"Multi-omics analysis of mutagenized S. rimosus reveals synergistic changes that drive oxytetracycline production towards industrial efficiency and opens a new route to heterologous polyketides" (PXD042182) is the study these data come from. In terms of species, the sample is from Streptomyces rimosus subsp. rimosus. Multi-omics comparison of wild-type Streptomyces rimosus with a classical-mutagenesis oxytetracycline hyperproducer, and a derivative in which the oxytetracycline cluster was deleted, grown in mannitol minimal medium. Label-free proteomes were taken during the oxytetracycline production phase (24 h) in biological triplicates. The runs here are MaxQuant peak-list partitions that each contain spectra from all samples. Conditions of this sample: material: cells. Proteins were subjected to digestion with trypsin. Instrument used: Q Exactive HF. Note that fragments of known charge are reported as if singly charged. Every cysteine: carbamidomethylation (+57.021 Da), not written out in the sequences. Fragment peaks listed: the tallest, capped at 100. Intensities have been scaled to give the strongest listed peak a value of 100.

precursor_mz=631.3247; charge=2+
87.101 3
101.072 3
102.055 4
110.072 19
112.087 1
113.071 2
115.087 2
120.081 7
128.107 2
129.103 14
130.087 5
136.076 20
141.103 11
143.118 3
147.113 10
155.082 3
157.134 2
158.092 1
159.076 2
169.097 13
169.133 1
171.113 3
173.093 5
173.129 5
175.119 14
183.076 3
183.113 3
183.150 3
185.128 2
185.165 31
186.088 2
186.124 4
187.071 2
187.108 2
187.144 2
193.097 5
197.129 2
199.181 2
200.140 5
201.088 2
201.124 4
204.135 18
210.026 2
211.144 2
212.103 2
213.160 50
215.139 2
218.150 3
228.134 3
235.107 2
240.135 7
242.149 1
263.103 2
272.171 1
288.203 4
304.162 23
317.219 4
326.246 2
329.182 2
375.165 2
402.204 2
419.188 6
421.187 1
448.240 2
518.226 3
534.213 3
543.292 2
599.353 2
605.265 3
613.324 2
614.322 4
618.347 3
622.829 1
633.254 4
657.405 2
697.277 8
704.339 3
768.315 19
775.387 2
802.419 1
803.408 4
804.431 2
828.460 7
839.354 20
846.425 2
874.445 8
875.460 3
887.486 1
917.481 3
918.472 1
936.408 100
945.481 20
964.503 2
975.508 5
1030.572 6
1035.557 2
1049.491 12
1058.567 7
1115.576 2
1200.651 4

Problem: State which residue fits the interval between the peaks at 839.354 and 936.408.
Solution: The distance between the peaks is 97.054, which fits the residue mass of proline (P), 97.053.

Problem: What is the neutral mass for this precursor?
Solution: 1260.635 Da, i.e. (m/z − 1.00728) × 2.

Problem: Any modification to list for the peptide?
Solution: Modifications to report: none.

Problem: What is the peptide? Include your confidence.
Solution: VLLPAAYDDER (confidence 99%)

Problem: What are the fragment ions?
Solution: 102.055 (Imm-E); 112.087 (Imm-R-NH3); 136.076 (Imm-Y); 141.103 (int. PA-CO); 158.092 (y1-NH3); 169.097 (int. PA); 175.119 (y1); 183.150 (int. LP-CO); 185.165 (a2); 211.144 (int. LP); 213.160 (b2); 235.107 (int. AY); 240.135 (int. PAA); 304.162 (y2); 326.246 (b3); 419.188 (y3); 518.226 (int. PAAYD); 534.213 (y4); 633.254 (int. PAAYDD); 697.277 (y5); 768.315 (y6); 839.354 (y7); 936.408 (y8); 1049.491 (y9)

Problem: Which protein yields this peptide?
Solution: DNA-directed DNA polymerase (dnaX2, A0ABY3Z2K4), residues 371 to 381.

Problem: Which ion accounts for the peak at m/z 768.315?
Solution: Ion y6 is the peak at m/z 768.315: the last 6 residues (AYDDER), charge 1+.